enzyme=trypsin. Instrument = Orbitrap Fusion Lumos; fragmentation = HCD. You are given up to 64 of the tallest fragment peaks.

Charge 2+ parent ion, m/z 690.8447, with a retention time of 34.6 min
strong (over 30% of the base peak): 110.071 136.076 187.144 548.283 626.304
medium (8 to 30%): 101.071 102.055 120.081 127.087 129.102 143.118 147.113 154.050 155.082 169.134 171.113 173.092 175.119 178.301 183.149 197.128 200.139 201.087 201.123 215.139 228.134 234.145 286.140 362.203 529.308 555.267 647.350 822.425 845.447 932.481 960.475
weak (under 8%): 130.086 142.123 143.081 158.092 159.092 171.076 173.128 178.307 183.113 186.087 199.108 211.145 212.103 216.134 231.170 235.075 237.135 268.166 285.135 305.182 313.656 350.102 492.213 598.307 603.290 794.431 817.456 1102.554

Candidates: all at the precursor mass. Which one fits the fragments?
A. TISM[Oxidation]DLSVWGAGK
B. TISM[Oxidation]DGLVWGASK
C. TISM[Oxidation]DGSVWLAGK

Select B (TISM[Oxidation]DGLVWGASK). The matched b and y ions number 4 for A, 9 for B and 4 for C.

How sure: 99%
Marked peaks: 147.113 y1, 234.145 y2, 305.182 y3, 362.203 y4, 548.283 y5, 647.350 y6, 817.456 y8, 932.481 y9, 215.139 b2, 129.102 y1-H2O, 130.086 y1-NH3, 216.134 y2-H2O, 1102.554 y11-CH4SO, 197.128 b2-H2O, 187.144 a2, 286.140 internal DGL, 350.102 internal SM[Oxidation]D, 159.092 imm. W